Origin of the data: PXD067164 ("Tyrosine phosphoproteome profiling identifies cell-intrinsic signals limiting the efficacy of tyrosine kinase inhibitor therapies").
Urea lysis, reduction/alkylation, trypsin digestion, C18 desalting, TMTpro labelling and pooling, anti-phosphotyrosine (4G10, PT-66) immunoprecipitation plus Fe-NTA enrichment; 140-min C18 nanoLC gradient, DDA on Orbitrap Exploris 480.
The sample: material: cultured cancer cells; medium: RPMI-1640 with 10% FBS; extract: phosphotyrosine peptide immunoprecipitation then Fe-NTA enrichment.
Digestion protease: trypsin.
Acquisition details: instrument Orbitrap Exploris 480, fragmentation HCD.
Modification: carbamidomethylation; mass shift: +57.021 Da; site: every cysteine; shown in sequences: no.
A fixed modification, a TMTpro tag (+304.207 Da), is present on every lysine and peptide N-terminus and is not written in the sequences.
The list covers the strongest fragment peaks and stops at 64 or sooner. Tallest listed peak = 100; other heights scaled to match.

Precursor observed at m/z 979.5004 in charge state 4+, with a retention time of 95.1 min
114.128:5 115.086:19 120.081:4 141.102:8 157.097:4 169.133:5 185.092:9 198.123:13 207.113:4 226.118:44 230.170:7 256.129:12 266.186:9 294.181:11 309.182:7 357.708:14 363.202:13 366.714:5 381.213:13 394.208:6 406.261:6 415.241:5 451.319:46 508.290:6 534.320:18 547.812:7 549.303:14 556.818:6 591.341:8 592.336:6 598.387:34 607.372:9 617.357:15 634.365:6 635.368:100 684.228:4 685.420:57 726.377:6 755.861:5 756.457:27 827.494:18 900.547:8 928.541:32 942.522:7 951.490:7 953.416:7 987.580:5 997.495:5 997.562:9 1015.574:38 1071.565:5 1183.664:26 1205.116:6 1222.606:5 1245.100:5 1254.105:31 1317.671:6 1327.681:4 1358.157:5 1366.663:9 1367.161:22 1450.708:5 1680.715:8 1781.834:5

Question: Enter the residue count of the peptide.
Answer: It has 30 residues.

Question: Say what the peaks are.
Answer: b(3) 635.368, y(3) 685.420, y(1) 451.319, int(PQ) 226.118, b(7) 1015.574, y(2) 598.387, b(6) 928.541, y(19) 2+ 1254.105, y(4) 756.457, b(9) 1183.664, y(21) 2+ M+1 1367.161, b(2) 534.320, y(5) 827.494, b(3)-H2O 617.357, int(PPVSPA) 549.303, int(PPVS) 381.213, int(PQ-CO) 198.123, int(SPA) 256.129, int(PPV) 294.181, int(SP) 185.092, b(7)-H2O 997.562, a(3) 607.372, y(21) 2+ 1366.663, a(6) 900.547, y(6) 942.522, b(1) 406.261, int(PTEERL) 726.377, int(PAPQ) 394.208, y(23) 2+ 1450.708, y(10) 2+ 755.861, y(19)-H2O 2+ 1245.100, y(21)-NH3 2+ 1358.157, a(7) 987.580, y(13) 1781.834, y(7) 1071.565, int(SP-CO) 157.097, F immonium 120.081, int(PVY(ph)ED) 684.228

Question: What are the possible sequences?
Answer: TQTPPVSPAPQPTEERLPSSPVY(ph)EDAASFK
Match confidence: 0.85
Competing matches: TQTPPVSPAPQPTEERLPSS(ph)PVYEDAASFK (confidence 0.10)
Positional isomers that this scan does not fully resolve.

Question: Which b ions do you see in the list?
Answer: b1, b2, b3, b6, b7 and b9.

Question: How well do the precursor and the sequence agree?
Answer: The error is +2.3 ppm, given a calculated m/z of 979.4982.